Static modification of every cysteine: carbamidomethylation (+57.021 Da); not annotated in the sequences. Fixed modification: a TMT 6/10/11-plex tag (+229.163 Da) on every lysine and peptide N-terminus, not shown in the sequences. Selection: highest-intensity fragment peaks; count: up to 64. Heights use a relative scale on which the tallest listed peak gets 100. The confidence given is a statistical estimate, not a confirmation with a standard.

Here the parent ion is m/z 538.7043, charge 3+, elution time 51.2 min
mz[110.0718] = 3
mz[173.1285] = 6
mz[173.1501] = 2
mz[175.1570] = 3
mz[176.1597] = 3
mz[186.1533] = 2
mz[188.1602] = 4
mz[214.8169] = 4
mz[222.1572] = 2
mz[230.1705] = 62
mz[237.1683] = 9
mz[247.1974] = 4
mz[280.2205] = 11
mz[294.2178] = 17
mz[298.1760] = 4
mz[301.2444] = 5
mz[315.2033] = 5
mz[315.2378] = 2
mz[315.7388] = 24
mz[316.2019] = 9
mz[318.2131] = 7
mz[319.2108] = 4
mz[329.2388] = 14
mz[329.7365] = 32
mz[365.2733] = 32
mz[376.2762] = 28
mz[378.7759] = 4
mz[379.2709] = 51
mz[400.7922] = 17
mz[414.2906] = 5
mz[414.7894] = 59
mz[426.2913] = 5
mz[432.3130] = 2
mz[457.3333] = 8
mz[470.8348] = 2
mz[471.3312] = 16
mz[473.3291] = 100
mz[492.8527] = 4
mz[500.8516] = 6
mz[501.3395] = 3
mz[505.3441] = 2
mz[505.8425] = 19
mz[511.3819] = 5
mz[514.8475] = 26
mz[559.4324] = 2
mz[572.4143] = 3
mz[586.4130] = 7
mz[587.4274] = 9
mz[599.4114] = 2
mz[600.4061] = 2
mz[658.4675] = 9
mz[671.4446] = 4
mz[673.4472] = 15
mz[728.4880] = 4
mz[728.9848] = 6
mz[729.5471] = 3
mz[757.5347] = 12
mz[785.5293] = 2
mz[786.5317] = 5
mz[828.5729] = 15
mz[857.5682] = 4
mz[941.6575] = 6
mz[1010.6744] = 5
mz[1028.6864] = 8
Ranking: {"KAVAISLPK": "99%"}
Modifications: only the fixed ones; Calculated mass: 1613.0848 Da; Precursor mass error: +3.9 ppm; Share of listed intensity explained: 69%; Bond coverage: 8 of 8; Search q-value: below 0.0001; Protein: Serpin H1 (Serpinh1, P19324)
Interpreted peaks:
m/z 376.2762: y1+
m/z 473.3291: y2+
m/z 237.1683: y2++
m/z 586.4130: y3+
m/z 673.4472: y4+
m/z 786.5317: y5+
m/z 857.5682: y6+
m/z 587.4274: b1+
m/z 294.2178: b1++
m/z 658.4675: b2+
m/z 329.7365: b2++
m/z 757.5347: b3+
m/z 379.2709: b3++
m/z 828.5729: b4+
m/z 414.7894: b4++
m/z 941.6575: b5+
m/z 471.3312: b5++
m/z 1028.6864: b6+
m/z 514.8475: b6++
m/z 1010.6744: b6-H2O+
m/z 505.8425: b6-H2O++
m/z 559.4324: a1+
m/z 298.1760: int(SLP)
m/z 230.1705: tag ion

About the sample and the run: The specimen is from Mus musculus. Experimental condition: material: skeletal muscle. Digested with trypsin. Run on Q Exactive HF.